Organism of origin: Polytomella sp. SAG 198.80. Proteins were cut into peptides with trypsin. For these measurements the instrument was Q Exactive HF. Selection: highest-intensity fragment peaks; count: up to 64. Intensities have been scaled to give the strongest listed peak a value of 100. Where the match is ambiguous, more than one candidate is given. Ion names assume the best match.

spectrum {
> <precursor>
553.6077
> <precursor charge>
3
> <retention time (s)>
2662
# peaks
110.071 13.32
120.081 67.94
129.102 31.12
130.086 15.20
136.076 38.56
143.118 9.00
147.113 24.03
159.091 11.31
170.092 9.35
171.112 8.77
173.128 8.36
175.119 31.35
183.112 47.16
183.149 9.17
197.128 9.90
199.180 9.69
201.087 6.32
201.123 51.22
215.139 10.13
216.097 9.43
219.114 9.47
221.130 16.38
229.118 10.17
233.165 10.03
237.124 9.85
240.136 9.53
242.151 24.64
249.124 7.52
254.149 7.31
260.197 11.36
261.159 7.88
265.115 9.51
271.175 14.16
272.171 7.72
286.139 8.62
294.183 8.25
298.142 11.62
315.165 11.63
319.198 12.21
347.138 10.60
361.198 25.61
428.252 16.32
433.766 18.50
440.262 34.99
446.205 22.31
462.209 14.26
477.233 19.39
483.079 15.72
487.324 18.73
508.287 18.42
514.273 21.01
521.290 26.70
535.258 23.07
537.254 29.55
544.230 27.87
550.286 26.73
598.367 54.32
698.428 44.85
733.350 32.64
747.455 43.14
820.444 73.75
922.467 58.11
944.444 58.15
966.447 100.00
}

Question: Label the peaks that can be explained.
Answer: 820.444 (y8); 120.081 (imm. F); 201.123 (y2-NH3); 129.102 (y1-H2O); 521.290 (y5); 147.113 (y1); 446.205 (b4); 130.086 (y1-NH3); 319.198 (y3); 347.138 (b3); 216.097 (b2)

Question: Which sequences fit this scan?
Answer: TNMVM[Oxidation]VFGEITTTAK
Confidence: 0.95
Other candidates: none in contention

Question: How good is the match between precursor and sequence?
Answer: The m/z should be 553.6091 in theory, so the error is -2.6 ppm.